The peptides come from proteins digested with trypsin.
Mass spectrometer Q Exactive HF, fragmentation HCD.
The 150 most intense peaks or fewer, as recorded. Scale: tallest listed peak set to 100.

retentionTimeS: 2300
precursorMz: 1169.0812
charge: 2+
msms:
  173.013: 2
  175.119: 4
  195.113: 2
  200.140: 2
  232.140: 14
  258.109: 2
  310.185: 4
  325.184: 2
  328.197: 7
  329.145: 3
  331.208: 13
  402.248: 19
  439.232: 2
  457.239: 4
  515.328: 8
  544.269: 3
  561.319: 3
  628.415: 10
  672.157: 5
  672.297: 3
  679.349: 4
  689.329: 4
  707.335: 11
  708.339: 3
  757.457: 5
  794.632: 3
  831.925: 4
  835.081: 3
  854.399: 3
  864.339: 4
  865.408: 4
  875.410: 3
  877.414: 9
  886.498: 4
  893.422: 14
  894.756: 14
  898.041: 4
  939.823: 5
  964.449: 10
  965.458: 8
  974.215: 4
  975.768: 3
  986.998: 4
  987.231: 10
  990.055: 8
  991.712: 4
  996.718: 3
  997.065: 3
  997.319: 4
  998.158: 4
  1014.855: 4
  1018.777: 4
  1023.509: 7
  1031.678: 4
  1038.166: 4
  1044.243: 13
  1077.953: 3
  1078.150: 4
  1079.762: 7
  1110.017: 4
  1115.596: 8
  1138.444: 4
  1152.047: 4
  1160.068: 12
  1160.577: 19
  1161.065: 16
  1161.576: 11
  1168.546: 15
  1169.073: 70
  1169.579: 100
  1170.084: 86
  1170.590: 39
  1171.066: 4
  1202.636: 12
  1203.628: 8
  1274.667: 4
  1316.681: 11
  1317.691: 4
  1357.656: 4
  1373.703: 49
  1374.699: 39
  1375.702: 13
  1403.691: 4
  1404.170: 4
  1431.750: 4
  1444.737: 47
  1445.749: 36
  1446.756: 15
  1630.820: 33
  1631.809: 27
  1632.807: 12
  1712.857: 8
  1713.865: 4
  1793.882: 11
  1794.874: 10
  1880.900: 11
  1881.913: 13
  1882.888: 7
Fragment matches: 175.119 = y1 +R, 232.140 = y2 +G, 331.208 = y3 +V, 402.248 = y4 +A, 515.328 = y5 +L, 628.415 = y6 +L, 757.457 = y7 +E, 886.498 = y8 +E, 1115.596 = y10 +TQ, 1202.636 = y11 +S, 1316.681 = y12 +N, 1373.703 = y13 +G, 1444.737 = y14 +A, 1630.820 = y15 +W, 1793.882 = y16 +Y, 1880.900 = y17 +S, 200.140 = b2 +KA, 328.197 = b3 +Q, 457.239 = b4 +E, 544.269 = b5 +S, 707.335 = b6 +Y, 893.422 = b7 +W, 964.449 = b8 +A, 310.185 = b3-H2O, 439.232 = b4-H2O, 689.329 = b6-H2O, 875.410 = b7-H2O, 1160.068 = precursor-H2O++, 1160.577 = precursor-NH3++, 1169.073 = precursor++, 258.109 = internal-QE, 329.145 = internal-AQE, 708.339 = b6 13C, 965.458 = b8 13C, 1169.579 = precursor++ 13C, 1170.084 = precursor++ 13C2, 1170.590 = precursor++ 13C3, 1317.691 = y12 13C, 1374.699 = y13 13C, 1375.702 = y13 13C2, 1445.749 = y14 13C, 1446.756 = y14 13C2, 1631.809 = y15 13C, 1632.807 = y15 13C2, 1794.874 = y16 13C, 1881.913 = y17 13C
Top hit: KAQESYWAGNSTQEELLAVGR
Est. probability: 0.99
Lower-ranked matches: none found
PTMs: none; Formula: C101H157N29O35; Monoisotopic mass: 2336.1397 Da; Precursor mass error: +3.5 ppm; Backbone bonds with an ion: 18 of 20; Measured neutral mass: 2336.148 Da; Order taken from the database: K1-A2, T12-Q13